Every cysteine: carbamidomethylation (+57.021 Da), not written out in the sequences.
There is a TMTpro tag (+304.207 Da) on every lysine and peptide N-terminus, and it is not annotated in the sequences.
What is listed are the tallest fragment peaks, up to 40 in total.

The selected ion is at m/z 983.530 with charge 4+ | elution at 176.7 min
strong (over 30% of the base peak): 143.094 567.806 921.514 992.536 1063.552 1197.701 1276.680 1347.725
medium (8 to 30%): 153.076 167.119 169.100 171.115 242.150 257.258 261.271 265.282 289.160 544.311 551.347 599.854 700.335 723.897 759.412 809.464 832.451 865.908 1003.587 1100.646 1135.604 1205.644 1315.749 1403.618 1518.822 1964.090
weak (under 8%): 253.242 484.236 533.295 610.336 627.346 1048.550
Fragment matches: [(242.150, "int VAA"), (832.451, "b7-H2O+"), (921.514, "b8+"), (992.536, "b9+"), (1003.587, "y9+"), (1063.552, "b10+"), (1100.646, "y10+"), (1197.701, "y11+"), (1205.644, "b12+"), (1276.680, "b13+"), (1347.725, "b14+")]
Call: GSSGASVAAAAAAAVAVVESMVTATEVAPPPPPVEVPIR
Confidence: toss-up, 60%
Neutral mass: 3930.091 Da

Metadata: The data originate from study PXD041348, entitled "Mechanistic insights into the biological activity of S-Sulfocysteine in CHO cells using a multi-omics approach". The specimen is from Cricetulus griseus. Sample details: run type: fraction series; strain: CHO-K1 GS; material: cells; extract: tryptic peptides, high pH reversed-phase fraction; fraction: fraction 1. Protease used: trypsin. Mass spectrometer: timsTOF Pro.